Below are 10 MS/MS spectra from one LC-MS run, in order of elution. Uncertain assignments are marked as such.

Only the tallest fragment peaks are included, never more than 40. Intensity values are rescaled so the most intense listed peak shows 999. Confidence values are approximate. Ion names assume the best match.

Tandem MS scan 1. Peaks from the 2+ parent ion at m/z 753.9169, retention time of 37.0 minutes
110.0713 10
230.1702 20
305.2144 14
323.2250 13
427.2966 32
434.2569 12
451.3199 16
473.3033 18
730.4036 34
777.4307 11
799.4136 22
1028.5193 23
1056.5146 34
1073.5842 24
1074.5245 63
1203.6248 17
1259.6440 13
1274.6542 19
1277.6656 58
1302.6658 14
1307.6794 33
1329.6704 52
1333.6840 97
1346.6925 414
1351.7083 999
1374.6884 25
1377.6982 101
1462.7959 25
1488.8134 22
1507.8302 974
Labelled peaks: 305.2144: tag ion, 434.2569: b1, 451.3199: y1, 730.4036: y3, 777.4307: b4, 1028.5193: a6, 1056.5146: b6, 1073.5842: y6
Top hit: (+304.21)-ETIEQEK(+304.21), carrying a sodium ion in place of a proton (+21.982 Da) at an undetermined site 0.30

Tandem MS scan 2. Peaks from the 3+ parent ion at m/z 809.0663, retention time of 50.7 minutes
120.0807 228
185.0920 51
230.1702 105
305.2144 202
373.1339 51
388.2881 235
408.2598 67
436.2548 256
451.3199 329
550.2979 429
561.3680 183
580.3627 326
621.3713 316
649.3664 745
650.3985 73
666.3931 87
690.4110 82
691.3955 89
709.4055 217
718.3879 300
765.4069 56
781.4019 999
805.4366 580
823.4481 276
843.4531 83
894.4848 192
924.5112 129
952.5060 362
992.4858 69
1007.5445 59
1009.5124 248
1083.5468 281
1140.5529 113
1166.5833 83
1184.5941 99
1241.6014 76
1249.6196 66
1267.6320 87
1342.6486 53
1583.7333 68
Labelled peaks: 120.0807: imm. F, 305.2144: tag ion, 373.1339: internal-QED, 451.3199: y1, 561.3680: b2, 580.3627: y2, 690.4110: b3, 691.3955: y3-H2O, 709.4055: y3, 805.4366: b4, 823.4481: y4, 894.4848: y5, 924.5112: a5, 952.5060: b5, 992.4858: y6-NH3, 1009.5124: y6, 1083.5468: b6, 1140.5529: y7, 1166.5833: b7-H2O, 1184.5941: b7, 1241.6014: y8, 1267.6320: b8-H2O, 1342.6486: y9
Top hit: K(+304.21)QEDFMTTMDANEEK(+304.21) 0.98
Mods: a TMTpro tag on K1 and a TMTpro tag on K15
Molecular formula: C90[13C]14H167N21[15N]4O36S2
Precursor mass error: -1.1 ppm
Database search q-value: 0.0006
Source protein: Spectrin beta chain (Sptbn1, A6JQC5)
Protein positions: 1210-1224
Species: Rattus norvegicus

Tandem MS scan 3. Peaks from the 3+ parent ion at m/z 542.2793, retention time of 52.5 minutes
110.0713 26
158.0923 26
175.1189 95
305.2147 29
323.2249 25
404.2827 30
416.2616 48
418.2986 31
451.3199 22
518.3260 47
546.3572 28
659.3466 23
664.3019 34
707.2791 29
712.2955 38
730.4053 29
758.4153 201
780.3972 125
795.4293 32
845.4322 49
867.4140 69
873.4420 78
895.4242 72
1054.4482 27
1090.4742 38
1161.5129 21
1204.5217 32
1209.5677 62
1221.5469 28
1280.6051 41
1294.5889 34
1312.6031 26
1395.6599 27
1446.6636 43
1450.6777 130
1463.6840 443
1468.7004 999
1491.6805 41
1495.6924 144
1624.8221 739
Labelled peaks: 158.0923: y1-NH3, 175.1189: y1, 305.2147: tag ion, 404.2827: b1, 416.2616: y4, 518.3260: b2, 659.3466: y7, 730.4053: b4, 758.4153: y8, 867.4140: b5, 895.4242: y9, 1090.4742: y11-NH3, 1204.5217: y12-NH3, 1209.5677: b9, 1221.5469: y12, 1280.6051: b10, 1624.8221: precursor
Top hit: (+304.21)-VNPDDVGGEALGR, carrying a sodium ion in place of a proton (+21.982 Da) at an undetermined site 0.90

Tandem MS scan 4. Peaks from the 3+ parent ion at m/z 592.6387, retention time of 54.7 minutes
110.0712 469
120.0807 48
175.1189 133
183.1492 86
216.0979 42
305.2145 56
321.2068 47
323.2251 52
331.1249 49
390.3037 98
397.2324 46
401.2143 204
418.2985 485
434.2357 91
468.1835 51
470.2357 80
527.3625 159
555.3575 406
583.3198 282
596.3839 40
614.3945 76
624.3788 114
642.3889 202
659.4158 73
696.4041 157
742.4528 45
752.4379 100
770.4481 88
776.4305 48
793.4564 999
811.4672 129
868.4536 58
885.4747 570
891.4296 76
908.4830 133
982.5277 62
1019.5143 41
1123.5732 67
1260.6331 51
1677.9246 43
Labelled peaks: 110.0712: imm. H, 175.1189: y1, 216.0979: internal-SQ, 305.2145: tag ion, 331.1249: internal-SQD, 390.3037: a1, 397.2324: y7-H3PO4²⁺, 401.2143: y3, 418.2985: b1, 434.2357: b5-H2O²⁺, 468.1835: internal-HSQD, 470.2357: y4-H3PO4, 527.3625: a2, 555.3575: b2, 583.3198: y5-H3PO4, 614.3945: a3, 624.3788: b3-H2O, 642.3889: b3, 696.4041: y6-H3PO4, 742.4528: a4, 752.4379: b4-H2O, 770.4481: b4, 793.4564: y7-H3PO4, 868.4536: b5-NH3, 885.4747: b5, 891.4296: y7, 908.4830: y8-H3PO4, 982.5277: b6, 1123.5732: y10-H3PO4, 1260.6331: y11-H3PO4
Top hit: (+304.21)-LHSQDPLLS(+79.97)PER 0.99
Mods: a TMTpro tag on the N-terminus and phosphorylation on S9
Molecular formula: C68[13C]7H124N19[15N]2O26P
Precursor mass error: +0.2 ppm
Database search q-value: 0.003

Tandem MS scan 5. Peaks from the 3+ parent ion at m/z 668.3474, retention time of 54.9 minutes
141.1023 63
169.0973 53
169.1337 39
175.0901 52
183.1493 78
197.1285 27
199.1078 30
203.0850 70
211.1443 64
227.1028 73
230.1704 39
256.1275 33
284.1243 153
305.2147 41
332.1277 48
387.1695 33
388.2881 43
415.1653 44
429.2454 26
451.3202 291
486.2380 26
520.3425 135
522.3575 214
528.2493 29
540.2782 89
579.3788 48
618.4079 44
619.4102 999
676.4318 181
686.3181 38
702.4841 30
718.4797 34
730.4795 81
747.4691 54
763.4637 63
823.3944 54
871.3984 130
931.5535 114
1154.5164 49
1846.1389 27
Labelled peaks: 141.1023: internal-PA-CO, 169.0973: internal-PA, 169.1337: internal-PV-CO, 175.0901: a2, 197.1285: internal-PV, 199.1078: internal-EP-CO, 203.0850: b2, 227.1028: internal-EP, 284.1243: internal-PEG, 305.2147: tag ion, 332.1277: b3, 415.1653: internal-PEGM, 451.3202: y1, 522.3575: y2, 528.2493: b5, 540.2782: internal-PVSAGQ, 619.4102: y3, 686.3181: b7, 718.4797: y4, 871.3984: b9, 1154.5164: b12
Top hit: MAEPVSAGQPEGMVPAK(+304.21) 0.99
Mods: a TMTpro tag on K17
Molecular formula: C80[13C]7H144N20[15N]2O27S2
Precursor mass error: +0.8 ppm
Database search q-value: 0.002
Source protein: G protein-regulated inducer of neurite outgrowth 1 (Gprin1, A0A8I6AJM0)
Protein positions: 312-328
Species: Rattus norvegicus

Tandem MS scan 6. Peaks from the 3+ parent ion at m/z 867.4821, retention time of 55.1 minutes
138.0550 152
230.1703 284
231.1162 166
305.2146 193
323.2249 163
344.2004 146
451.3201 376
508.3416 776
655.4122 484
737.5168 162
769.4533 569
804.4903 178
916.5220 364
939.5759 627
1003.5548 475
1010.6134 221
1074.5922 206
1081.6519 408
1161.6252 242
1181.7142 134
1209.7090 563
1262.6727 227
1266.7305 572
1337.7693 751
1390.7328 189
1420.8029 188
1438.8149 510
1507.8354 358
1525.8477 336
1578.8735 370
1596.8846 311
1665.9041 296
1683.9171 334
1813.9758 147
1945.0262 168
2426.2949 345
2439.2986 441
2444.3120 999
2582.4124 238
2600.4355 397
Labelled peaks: 305.2146: tag ion, 451.3201: y1, 508.3416: y2, 655.4122: y3, 737.5168: b1, 769.4533: y4, 916.5220: y5, 939.5759: b3, 1003.5548: y6, 1010.6134: b4, 1074.5922: y7, 1081.6519: b5, 1161.6252: y8, 1181.7142: a6, 1209.7090: b6, 1262.6727: y9, 1266.7305: b7, 1337.7693: b8, 1390.7328: y11, 1420.8029: b9-H2O, 1438.8149: b9, 1507.8354: b10-H2O, 1525.8477: b10, 1578.8735: b11-H2O, 1596.8846: b11, 1665.9041: b12-H2O, 1683.9171: b12, 1945.0262: b14
Top hit: (+304.21)-K(+304.21)SDAAQGATSASFNFGK(+304.21) as its M+1 isotope 0.99
Mods: a TMTpro tag on the N-terminus, a TMTpro tag on K1 and a TMTpro tag on K17
Molecular formula: C96[13C]21H186N24[15N]6O35
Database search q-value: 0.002
Source protein: Nuclear pore complex protein Nup50 (Nup50, O08587)
Protein positions: 258-274
Species: Rattus norvegicus

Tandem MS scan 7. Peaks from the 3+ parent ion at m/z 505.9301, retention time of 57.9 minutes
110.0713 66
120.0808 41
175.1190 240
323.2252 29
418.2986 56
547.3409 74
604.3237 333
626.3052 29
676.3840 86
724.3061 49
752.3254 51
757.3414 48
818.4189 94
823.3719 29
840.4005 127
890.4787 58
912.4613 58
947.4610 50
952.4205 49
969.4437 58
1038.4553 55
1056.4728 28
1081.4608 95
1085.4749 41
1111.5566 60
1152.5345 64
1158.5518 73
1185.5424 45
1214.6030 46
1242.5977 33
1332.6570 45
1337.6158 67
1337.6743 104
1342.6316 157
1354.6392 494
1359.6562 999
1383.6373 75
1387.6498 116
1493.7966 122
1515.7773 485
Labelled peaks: 175.1190: y1, 418.2986: b1, 547.3409: b2, 604.3237: y5, 676.3840: b3, 724.3061: y6-NH3, 823.3719: y7-NH3, 840.4005: y7, 912.4613: b5, 952.4205: y8-NH3, 969.4437: y8, 1081.4608: y9-NH3, 1111.5566: b7, 1214.6030: a8, 1242.5977: b8, 1515.7773: precursor
Top hit: (+304.21)-IEEVDAQMVR + a sodium ion in place of a proton (+21.982 Da) (site open) 0.90
Source protein: Cytochrome b-c1 complex subunit 1, mitochondrial (Uqcrc1, Q68FY0)
Protein positions: 433-442
Species: Rattus norvegicus

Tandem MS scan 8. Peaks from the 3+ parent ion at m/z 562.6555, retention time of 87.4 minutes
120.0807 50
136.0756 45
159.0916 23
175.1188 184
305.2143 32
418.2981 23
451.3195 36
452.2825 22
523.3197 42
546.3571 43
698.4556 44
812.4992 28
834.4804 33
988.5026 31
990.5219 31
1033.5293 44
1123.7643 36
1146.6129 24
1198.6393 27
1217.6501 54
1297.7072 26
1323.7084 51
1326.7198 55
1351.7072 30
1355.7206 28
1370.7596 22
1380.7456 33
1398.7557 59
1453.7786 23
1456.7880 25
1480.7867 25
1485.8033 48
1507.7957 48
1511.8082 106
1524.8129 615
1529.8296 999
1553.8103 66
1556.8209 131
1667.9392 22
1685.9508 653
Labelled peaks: 120.0807: imm. F, 175.1188: y1, 305.2143: tag ion, 452.2825: b1, 523.3197: b2, 698.4556: y6, 812.4992: y7, 988.5026: b6, 1033.5293: y9-NH3, 1146.6129: y10-NH3, 1198.6393: b8, 1217.6501: y11-NH3, 1297.7072: b9, 1370.7596: a10, 1380.7456: b10-H2O, 1398.7557: b10, 1685.9508: precursor
Top hit: (+304.21)-FAISENPLVTLR plus a sodium ion in place of a proton (+21.982 Da), site not determined 0.90

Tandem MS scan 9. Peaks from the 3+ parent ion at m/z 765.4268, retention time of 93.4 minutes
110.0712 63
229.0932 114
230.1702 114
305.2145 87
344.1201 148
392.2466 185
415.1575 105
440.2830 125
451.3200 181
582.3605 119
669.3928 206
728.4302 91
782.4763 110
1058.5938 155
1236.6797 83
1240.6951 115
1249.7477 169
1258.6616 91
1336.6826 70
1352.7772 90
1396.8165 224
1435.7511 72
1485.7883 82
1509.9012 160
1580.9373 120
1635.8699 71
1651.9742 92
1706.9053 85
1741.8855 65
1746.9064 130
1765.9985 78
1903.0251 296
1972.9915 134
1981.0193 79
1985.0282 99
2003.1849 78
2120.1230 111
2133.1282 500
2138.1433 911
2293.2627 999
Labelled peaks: 305.2145: tag ion, 392.2466: b1, 451.3200: y1, 728.4302: b5-H2O, 1258.6616: b9, 1336.6826: y8, 1435.7511: y9, 1485.7883: b11, 1635.8699: y11, 1706.9053: y12, 1903.0251: y14
Top hit: (+304.21)-SPVASIVYDLNPNFK(+304.21) and a sodium ion in place of a proton (+21.982 Da), position not fixed by the fragments 0.90

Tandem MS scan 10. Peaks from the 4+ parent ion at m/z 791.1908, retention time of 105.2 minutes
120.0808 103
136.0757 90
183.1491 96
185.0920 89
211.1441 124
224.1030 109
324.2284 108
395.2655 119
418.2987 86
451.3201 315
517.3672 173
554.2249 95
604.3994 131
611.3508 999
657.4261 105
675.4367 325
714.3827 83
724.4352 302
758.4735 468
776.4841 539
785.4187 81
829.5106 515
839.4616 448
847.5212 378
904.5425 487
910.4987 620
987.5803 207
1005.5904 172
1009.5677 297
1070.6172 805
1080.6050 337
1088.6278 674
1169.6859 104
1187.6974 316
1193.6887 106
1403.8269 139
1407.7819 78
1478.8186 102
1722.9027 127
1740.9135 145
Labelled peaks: 120.0808: imm. F, 136.0757: imm. Y, 183.1491: internal-PL-CO, 211.1441: internal-PL, 324.2284: internal-PLL, 395.2655: internal-PLLA, 418.2987: b1, 451.3201: y1, 517.3672: b2, 604.3994: b3, 611.3508: y2, 657.4261: b4-H2O, 675.4367: b4, 724.4352: y3, 758.4735: b5-H2O, 776.4841: b5, 829.5106: b6-H2O, 839.4616: y4, 847.5212: b6, 904.5425: b7, 910.4987: y5, 987.5803: b8-H2O, 1005.5904: b8, 1009.5677: y6, 1080.6050: y7, 1088.6278: b9-H2O, 1187.6974: b10-H2O, 1193.6887: y8, 1403.8269: y10, 1407.7819: b12-H2O, 1478.8186: b13-H2O, 1740.9135: b15-H2O
Top hit: (+304.21)-LVSATAGTTVYGAFDPLLAVADIC(+57.02)K(+304.21) 0.99
Mods: a TMTpro tag on the N-terminus, carbamidomethylation on C24 and a TMTpro tag on K25
Molecular formula: C131[13C]14H235N29[15N]4O42S
Precursor mass error: +0.1 ppm
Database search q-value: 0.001
Source protein: Glutamate decarboxylase 2 (Gad2, Q05683)
Protein positions: 331-355
Species: Rattus norvegicus

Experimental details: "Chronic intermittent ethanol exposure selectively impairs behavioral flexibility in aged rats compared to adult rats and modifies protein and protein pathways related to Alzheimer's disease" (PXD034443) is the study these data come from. Source organism: Rattus norvegicus. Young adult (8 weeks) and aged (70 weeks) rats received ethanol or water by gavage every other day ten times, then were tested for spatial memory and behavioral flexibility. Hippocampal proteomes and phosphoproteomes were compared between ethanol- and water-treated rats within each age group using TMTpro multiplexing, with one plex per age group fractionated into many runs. Experimental condition: material: hippocampus; time: young adult (8 weeks old at start); tmt mix: ethanol gavage and water gavage rats; fraction: 13. The protease here was trypsin. Instrument | Q Exactive HF.